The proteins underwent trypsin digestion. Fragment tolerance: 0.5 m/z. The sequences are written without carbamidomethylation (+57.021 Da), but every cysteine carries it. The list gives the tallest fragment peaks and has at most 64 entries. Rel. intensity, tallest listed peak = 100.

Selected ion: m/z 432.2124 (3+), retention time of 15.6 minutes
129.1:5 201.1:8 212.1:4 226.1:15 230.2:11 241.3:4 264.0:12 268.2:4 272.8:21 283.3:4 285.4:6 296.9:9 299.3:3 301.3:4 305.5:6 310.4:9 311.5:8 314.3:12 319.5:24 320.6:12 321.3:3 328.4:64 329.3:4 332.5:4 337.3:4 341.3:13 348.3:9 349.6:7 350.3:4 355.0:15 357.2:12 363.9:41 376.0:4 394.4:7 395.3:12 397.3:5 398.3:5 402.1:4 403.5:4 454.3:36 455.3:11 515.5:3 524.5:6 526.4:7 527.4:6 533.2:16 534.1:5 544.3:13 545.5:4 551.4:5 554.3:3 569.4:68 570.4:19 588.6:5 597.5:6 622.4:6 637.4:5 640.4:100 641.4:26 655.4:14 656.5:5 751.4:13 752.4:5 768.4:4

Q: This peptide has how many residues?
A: 12 residues.

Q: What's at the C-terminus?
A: K = lysine.

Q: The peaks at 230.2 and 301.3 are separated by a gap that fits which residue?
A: The two peaks differ by 71.1; this matches alanine (A), residue mass 71.0.

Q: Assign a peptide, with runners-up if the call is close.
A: TKAEPQADGSYK
Estimated confidence: fairly high
Close rivals: none close

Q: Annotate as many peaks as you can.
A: b2 (230.2), b3-H2O (283.3), b3 (301.3), b6-H2O++ (319.5), b6++ (328.4), b7++ (363.9), y3 (397.3), y4 (454.3), y4 M+1 (455.3), y10++ (533.2), y5 (569.4), y5 M+1 (570.4), y11++ (597.5), y6-H2O (622.4), b6-H2O (637.4), y6 (640.4), y6 M+1 (641.4), b6 (655.4), b6 M+1 (656.5), y7-NH3 (751.4), y7-NH3 M+1 (752.4), y7 (768.4)

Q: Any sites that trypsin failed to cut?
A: 1: after K2.

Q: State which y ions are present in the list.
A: y3, y4, y5, y6, y7, y10 and y11.

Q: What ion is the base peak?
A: m/z 640.4: y6, the last 6 residues (ADGSYK), charge 1+.

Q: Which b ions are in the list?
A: b2, b3, b6 and b7.